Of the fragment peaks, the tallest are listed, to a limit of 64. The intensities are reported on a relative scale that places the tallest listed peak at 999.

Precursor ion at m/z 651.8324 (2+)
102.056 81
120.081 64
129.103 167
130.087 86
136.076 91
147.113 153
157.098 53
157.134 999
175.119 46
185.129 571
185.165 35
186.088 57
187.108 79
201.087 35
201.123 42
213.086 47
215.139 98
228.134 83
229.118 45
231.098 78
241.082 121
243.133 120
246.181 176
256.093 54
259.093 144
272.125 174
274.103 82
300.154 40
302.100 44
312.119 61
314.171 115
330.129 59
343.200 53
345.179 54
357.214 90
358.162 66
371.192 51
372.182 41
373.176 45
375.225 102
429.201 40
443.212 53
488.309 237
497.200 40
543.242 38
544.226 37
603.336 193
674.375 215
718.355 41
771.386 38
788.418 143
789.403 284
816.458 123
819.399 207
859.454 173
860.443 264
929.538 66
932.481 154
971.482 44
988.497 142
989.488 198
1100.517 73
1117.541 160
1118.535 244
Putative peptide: GVDVITNEVSNR
Probability correct: 0.90
Modified residues: none
Chemical formula: C53H91N17O21
Calculated mass: 1301.6575 Da
Mass error: -5.6 ppm
Intensity explained: 13%
Bonds covered: 6 of 11
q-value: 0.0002
Protein match: Heat shock protein Hsp88 (SMACR_01721, A0A8S8ZYJ1)
Position in protein: 22-33
Species: Sordaria macrospora
Measured neutral mass: 1301.650 Da
Matched peaks:
102.056  immonium E
129.103  a2
157.098  b2
175.119  y1
272.125  b3
343.200  a4
371.192  b4
718.355  y6
819.399  y7
932.481  y8

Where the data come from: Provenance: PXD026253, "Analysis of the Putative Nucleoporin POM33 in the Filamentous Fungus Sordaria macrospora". In terms of species, the sample is from Sordaria macrospora. Experimental condition: material: mycelium; medium: biomalt maize medium (BMM), liquid; time: 3 days growth; extract: anti-TagRFP-T pulldown, in-gel tryptic digest. The protease here was trypsin. Instrument for these spectra: Q Exactive HF. Processing: isotope clusters collapsed and converted to charge 1; other peaks left as measured.